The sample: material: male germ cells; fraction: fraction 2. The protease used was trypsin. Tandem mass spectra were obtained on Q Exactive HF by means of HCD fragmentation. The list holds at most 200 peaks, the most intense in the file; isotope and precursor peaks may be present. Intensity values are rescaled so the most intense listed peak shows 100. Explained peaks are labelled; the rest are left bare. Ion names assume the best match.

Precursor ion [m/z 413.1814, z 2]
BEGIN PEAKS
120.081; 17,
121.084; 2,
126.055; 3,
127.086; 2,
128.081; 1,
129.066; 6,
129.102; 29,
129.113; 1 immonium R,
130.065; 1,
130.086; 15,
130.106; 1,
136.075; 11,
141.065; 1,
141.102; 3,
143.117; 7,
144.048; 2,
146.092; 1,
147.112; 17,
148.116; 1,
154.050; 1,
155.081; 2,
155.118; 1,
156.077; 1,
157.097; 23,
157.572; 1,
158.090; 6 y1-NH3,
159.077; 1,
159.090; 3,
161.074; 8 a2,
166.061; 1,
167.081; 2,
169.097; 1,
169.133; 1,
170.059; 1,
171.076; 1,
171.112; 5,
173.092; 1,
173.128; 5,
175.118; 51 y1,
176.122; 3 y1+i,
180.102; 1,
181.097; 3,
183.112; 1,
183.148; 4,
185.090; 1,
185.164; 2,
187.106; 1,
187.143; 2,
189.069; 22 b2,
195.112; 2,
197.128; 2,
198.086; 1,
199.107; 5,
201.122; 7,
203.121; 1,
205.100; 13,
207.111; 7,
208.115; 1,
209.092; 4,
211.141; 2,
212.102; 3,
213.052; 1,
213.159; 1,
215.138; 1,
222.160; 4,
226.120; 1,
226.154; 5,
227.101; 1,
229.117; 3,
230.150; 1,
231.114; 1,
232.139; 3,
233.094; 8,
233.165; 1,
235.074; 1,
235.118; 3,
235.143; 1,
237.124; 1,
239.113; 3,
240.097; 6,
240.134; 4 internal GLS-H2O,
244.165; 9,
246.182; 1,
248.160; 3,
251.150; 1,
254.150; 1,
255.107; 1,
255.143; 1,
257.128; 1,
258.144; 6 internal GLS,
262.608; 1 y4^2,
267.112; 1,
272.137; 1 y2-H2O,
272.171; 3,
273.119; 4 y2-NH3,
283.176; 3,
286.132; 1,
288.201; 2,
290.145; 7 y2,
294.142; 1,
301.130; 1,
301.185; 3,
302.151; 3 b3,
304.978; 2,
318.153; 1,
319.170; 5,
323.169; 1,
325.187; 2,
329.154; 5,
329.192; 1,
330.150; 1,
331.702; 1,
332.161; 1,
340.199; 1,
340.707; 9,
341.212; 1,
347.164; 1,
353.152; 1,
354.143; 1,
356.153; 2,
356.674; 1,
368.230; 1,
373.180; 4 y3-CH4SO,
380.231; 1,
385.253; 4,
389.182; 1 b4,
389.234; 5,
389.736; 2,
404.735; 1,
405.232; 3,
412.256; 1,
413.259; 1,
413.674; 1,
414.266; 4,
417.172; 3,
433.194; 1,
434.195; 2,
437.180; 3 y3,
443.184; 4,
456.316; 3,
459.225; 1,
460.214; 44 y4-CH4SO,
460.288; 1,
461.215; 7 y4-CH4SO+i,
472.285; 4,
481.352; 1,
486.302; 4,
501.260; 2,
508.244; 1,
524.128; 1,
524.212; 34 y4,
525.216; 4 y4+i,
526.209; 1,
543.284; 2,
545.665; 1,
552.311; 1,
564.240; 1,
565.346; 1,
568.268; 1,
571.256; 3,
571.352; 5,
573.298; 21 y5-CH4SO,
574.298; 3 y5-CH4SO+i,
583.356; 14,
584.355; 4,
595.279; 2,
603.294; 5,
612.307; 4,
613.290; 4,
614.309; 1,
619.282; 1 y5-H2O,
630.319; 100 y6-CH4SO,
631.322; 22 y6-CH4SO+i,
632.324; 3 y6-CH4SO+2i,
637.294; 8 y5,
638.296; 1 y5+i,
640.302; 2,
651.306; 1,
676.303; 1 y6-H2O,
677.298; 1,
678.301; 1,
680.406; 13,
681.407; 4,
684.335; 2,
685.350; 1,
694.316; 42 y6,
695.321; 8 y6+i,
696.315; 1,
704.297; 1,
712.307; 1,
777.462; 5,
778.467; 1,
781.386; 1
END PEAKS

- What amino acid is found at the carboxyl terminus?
  R (arginine).

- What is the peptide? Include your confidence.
  * MGLSM(ox)DR (firm)